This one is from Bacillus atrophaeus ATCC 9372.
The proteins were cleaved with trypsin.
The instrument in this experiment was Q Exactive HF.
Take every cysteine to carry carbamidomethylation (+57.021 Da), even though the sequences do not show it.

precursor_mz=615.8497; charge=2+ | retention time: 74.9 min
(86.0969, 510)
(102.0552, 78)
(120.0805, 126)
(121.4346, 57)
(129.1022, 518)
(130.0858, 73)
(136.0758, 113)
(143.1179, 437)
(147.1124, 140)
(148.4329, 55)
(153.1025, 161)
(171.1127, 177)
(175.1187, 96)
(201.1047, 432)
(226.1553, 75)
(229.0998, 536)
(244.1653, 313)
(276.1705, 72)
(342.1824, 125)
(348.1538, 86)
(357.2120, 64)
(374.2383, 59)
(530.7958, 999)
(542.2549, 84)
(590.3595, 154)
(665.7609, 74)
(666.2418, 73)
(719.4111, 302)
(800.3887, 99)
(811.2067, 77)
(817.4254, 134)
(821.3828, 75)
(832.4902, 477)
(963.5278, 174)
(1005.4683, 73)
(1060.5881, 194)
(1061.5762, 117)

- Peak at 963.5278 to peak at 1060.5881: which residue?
  The separation is 97.0603, consistent with proline (P) at residue mass 97.0528.

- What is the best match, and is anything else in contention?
  AVPMIEAFKPK (0.99)

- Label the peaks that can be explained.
  86.0969 [Imm-L/I], 102.0552 [Imm-E], 120.0805 [Imm-F], 129.1022 [y1-H2O], 130.0858 [y1-NH3], 143.1179 [a2], 147.1124 [y1], 153.1025 [b2-H2O], 171.1127 [b2], 201.1047 [internal PM-CO], 226.1553 [y2-H2O], 229.0998 [internal PM], 244.1653 [y2], 276.1705 [internal FK], 342.1824 [internal PMI], 348.1538 [internal EAF], 530.7958 [y9++], 590.3595 [y5], 719.4111 [y6], 832.4902 [y7], 963.5278 [y8], 1060.5881 [y9]